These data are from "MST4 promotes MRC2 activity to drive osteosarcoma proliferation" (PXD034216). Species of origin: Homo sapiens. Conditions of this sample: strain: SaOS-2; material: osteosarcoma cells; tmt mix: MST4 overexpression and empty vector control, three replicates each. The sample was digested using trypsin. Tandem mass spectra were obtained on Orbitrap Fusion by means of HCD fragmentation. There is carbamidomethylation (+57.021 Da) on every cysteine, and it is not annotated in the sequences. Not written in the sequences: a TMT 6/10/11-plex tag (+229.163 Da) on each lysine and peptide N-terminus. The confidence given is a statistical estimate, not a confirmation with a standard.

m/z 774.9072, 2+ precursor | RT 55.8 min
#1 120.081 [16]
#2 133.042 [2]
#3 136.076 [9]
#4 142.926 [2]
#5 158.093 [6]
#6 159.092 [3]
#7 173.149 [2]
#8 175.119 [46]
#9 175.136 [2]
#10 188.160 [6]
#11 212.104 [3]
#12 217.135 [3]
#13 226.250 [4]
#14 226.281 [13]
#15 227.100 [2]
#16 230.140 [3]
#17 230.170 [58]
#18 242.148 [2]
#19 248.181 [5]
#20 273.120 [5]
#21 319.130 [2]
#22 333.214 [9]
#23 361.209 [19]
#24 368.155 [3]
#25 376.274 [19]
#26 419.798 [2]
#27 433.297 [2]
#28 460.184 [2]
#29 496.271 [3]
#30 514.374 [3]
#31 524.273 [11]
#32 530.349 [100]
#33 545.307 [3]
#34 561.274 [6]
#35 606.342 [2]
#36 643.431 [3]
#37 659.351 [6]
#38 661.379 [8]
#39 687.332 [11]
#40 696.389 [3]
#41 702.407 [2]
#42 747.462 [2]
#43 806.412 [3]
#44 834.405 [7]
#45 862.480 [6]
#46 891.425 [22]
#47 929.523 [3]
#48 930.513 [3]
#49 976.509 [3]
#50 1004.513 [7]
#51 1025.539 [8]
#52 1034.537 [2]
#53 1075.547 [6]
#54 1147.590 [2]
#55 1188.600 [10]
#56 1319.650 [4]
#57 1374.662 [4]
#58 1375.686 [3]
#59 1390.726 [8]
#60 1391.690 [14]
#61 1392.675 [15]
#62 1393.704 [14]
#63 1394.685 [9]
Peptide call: MYYFGIAALDR
ID confidence: confident
Calculated mass: 1547.8009 Da | Error: -0.7 ppm | Explained intensity: 47% | Bonds covered: 8 of 10 | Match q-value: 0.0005 | Stretches of unproven order: A8-D10
Peaks accounted for:
- 230.170: cleaved tag
- 175.119: y1
- 891.425: b5
- 361.209: b1
- 120.081: imm. F
- 524.273: b2
- 687.332: b3
- 1188.600: y10
- 136.076: imm. Y
- 333.214: a1
- 1025.539: y9
- 834.405: b4
- 1004.513: b6
- 862.480: y8
- 1075.547: b7
- 158.093: y1-NH3
- 273.120: y2-NH3
- 806.412: a4
- 976.509: a6
- 545.307: y5
- 242.148: internal GIA